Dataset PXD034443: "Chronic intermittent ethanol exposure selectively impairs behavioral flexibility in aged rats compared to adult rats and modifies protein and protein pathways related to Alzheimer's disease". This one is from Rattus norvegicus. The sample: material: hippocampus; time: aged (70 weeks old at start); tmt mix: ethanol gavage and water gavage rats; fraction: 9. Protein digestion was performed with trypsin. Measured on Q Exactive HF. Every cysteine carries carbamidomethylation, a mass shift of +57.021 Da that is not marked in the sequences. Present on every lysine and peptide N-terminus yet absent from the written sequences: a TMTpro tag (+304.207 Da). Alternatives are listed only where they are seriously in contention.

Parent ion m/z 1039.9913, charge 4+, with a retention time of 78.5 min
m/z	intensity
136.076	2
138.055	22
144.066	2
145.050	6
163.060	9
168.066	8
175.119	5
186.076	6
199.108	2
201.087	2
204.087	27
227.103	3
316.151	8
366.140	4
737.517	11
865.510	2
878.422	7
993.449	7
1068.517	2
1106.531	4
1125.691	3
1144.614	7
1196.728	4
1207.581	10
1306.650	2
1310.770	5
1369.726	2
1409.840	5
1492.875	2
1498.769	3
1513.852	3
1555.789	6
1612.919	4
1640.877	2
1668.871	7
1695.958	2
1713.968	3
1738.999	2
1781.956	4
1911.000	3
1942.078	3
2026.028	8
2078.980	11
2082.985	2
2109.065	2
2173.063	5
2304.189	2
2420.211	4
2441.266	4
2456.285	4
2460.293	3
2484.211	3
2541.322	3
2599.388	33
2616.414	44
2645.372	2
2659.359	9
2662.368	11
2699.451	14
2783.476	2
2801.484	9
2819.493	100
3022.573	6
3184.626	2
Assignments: ox HexNAc fragment 138.055, ox HexNAc fragment 144.066, ox HexNAc-2H2O 168.066, y1 175.119, ox HexNAc-H2O 186.076, ox HexNAc 204.087, ox HexHexNAc 366.140, b1 737.517, y7 878.422, y8 993.449, y9 1106.531, b5 1125.691, b6 1196.728, y10 1207.581, y11 1306.650, b7 1310.770, b8 1409.840, b9-H2O 1492.875, b11 1738.999, parent 2+ 2078.980, Y0 2616.414, Y1 2819.493, Y2 3022.573, Y3 3184.626
Match: KPGSFAN[Glycan:HexNAc2Hex7]VTIDMCAIIDR
Conf.: 0.90
Other possibilities: none close
PTMs: an N-glycan of composition HexNAc2Hex7 on N7 | Elemental formula: C160[13C]14H288N28[15N]4O78S2 | Intensity explained: 59% | Backbone bonds with an ion: 9 of 17 | Protein's organism: Rattus norvegicus